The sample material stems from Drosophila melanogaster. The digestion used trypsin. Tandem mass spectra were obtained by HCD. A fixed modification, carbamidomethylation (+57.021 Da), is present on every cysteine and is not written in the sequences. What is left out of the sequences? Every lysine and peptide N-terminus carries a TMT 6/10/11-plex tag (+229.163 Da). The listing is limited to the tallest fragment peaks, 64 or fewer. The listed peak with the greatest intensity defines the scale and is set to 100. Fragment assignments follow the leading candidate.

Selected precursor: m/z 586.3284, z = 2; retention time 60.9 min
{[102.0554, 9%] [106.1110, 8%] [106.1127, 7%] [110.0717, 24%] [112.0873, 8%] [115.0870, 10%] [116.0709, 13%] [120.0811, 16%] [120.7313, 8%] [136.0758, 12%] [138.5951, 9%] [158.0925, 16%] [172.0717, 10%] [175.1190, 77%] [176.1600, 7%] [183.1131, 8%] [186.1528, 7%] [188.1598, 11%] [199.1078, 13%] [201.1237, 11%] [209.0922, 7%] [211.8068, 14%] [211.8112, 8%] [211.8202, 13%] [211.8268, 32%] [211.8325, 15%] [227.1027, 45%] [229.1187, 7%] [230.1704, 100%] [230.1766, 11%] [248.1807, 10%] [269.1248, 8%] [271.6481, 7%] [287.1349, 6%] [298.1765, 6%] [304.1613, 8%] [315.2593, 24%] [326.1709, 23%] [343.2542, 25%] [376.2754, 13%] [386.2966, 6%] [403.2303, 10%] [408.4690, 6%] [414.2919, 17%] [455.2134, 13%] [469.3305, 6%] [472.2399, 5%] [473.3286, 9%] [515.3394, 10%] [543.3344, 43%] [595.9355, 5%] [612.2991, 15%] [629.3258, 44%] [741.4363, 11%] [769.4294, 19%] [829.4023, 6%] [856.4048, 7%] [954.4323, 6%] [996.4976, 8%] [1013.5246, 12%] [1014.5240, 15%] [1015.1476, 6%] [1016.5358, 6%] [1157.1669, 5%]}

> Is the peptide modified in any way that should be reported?
Negative.

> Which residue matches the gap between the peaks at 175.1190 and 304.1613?
Subtraction gives 129.0423, which matches the residue mass of glutamate (E) (129.0426).

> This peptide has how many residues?
Its length is 8 residues.

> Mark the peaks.
175.1190 y1 +R | 304.1613 y2 +E | 403.2303 y3 +V | 629.3258 y5 +PE | 829.4023 y7 +AE | 343.2542 b1 +I | 414.2919 b2 +A | 543.3344 b3 +E | 769.4294 b5 +PE | 158.0925 y1-NH3 | 287.1349 y2-NH3 | 612.2991 y5-NH3 | 315.2593 a1 | 386.2966 a2 | 515.3394 a3 | 741.4363 a5 | 326.1709 internal-PEV | 455.2134 internal-EPEV | 102.0554 E immonium | 112.0873 R-NH3 immonium | 230.1704 intact tag

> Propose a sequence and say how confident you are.
IAEPEVER (confidence 99%)

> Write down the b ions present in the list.
b1, b2, b3 and b5.

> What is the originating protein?
Protein AAR2 homolog (CG12320-RA, B5RJN9), residues 117 to 124 (not unique: other genes encoding it, 2).